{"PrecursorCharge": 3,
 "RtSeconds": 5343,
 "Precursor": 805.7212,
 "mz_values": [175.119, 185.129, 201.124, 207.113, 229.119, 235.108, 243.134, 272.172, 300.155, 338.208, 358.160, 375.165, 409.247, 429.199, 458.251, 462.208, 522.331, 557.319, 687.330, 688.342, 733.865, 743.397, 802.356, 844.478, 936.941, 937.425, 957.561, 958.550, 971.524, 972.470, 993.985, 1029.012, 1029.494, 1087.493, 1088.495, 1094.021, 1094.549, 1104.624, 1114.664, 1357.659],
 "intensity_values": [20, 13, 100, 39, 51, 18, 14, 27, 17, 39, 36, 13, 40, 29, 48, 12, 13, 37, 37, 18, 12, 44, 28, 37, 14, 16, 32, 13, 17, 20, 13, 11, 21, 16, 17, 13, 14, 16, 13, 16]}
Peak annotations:
  175.119 y1
  185.129 internal AL
  201.124 a2
  229.119 b2
  243.134 internal LE
  272.172 y2
  358.160 b3
  429.199 b4
  458.251 y3
  557.319 y4
  743.397 y5
  937.425 y14 2+
  993.985 y15 2+
  1029.494 y16 2+
  1094.021 y17 2+
Putative peptide: DLEALEEEKEQ[Deamidated]EDLWVWPR (0.40); else DLEALEEEKEQEDLWVWPR as its M+1 isotope (0.25)
Deamidation and a 13C precursor both add about 1 Da.
Observed mass: 2414.142 Da

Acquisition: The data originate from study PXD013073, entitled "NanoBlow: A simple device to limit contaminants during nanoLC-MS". Sample organism: Mus musculus. Conditions of this sample: material: brain tryptic digest; dose: 100 ng peptide injected. For digestion, trypsin was used. Mass spectrometer Q Exactive, fragmentation HCD.